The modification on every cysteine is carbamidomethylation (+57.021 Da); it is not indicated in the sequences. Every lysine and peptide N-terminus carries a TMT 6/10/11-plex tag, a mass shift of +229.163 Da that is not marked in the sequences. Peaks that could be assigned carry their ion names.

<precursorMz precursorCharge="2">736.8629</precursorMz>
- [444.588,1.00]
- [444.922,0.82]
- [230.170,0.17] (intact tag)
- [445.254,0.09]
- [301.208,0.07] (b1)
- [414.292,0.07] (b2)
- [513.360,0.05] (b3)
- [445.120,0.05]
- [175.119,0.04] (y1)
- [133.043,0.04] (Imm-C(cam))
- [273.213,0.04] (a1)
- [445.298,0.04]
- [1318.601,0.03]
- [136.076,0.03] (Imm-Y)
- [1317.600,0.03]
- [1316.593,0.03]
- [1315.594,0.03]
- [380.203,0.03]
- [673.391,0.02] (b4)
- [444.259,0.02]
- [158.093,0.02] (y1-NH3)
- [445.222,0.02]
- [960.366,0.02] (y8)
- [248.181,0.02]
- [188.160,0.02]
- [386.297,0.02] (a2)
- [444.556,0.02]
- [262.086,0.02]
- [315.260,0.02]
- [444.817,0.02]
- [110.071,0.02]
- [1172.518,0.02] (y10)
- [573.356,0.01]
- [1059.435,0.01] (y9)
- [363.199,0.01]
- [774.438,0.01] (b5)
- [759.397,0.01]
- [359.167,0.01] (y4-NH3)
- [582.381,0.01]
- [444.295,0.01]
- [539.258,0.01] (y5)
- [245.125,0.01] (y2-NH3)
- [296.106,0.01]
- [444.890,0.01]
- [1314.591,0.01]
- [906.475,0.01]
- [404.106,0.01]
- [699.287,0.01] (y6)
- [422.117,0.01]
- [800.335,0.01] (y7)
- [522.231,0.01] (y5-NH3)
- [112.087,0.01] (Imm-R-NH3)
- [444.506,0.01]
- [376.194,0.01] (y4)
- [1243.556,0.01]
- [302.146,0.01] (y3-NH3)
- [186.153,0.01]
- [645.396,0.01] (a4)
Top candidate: ALVCTCYGGSR
Assignment confidence: 0.99
Next best: none
Molecular formula: C58[13C]4H102N17[15N]O19S2 | Calculated monoisotopic mass: 1471.7115 Da | Share of listed intensity explained: 23% | Cleavages seen: 8 of 10 | Protein's organism: Homo sapiens | Measured neutral mass: 1471.711 Da | Peptide ends: one end was not made by the enzyme | Residues whose order the peaks leave open: G8-S10

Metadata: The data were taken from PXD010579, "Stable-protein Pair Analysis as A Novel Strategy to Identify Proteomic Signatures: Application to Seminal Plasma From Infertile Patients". Species of origin: Homo sapiens. The sample: material: seminal plasma. enzyme=trypsin. Instrument and fragmentation method: LTQ Orbitrap Velos, HCD.